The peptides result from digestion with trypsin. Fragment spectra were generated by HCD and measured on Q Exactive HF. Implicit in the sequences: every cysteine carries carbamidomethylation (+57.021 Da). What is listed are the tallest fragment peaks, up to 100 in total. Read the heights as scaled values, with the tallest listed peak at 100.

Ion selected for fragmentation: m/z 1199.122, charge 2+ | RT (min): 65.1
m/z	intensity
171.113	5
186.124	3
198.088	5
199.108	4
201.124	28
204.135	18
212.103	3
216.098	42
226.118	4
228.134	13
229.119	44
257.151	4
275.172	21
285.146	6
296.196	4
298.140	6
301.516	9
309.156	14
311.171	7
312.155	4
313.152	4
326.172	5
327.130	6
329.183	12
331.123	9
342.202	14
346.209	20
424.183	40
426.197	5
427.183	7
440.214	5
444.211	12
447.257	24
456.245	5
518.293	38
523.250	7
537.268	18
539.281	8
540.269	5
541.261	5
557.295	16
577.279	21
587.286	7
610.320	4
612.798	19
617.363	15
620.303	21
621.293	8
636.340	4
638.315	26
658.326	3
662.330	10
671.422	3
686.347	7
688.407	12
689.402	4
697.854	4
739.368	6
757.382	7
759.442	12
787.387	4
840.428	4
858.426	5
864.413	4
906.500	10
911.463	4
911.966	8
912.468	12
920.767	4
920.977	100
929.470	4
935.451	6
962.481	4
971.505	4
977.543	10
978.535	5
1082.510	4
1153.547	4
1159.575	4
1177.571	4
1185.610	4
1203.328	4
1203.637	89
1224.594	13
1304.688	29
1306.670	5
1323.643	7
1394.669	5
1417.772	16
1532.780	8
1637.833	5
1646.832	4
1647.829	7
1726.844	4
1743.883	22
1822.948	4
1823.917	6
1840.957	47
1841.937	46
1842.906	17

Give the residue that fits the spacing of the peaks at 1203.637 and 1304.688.
A difference of 101.051 is observed; it matches threonine (T), residue mass 101.048.

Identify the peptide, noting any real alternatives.
1. DLINTPPNDLTPEAFAAVATAAGK | 99%

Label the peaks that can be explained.
204.135 -> y2; 275.172 -> y3; 346.209 -> y4; 447.257 -> y5; 518.293 -> y6; 617.363 -> y7; 688.407 -> y8; 759.442 -> y9; 906.500 -> y10; 977.543 -> y11; 1203.637 -> y13; 1304.688 -> y14; 1417.772 -> y15; 1646.832 -> y17; 1743.883 -> y18; 1840.957 -> y19; 920.977 -> y19(2+); 971.505 -> y20(2+); 229.119 -> b2; 342.202 -> b3; 456.245 -> b4; 557.295 -> b5; 186.124 -> y2-H2O; 329.183 -> y4-NH3; 1822.948 -> y19-H2O; 1823.917 -> y19-NH3; 911.966 -> y19-H2O(2+); 912.468 -> y19-NH3(2+); 539.281 -> b5-H2O; 540.269 -> b5-NH3; 636.340 -> b6-H2O; 1177.571 -> b11-NH3; 201.124 -> a2; 171.113 -> int(AV); 198.088 -> int(NT-H2O); 199.108 -> int(TP); 212.103 -> int(PN); 216.098 -> int(NT); 228.134 -> int(IN); 298.140 -> int(PEA); 309.156 -> int(PPN); 313.152 -> int(NTP); 327.130 -> int(PND); 424.183 -> int(PPND); 440.214 -> int(PNDL); 444.211 -> int(NDLT); 537.268 -> int(PPNDL); 541.261 -> int(PNDLT); 587.286 -> int(PEAFAA); 638.315 -> int(PPNDLT); 1647.829 -> y17 M+1

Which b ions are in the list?
b2, b3, b4 and b5.

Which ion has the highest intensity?
Assignment for m/z 920.977: y19(2+), i.e. the last 19 residues (PPNDLTPEAFAAVATAAGK), charge 2+.

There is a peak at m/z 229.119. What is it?
That peak, m/z 229.119, is b2: the first 2 residues (DL), charge 1+.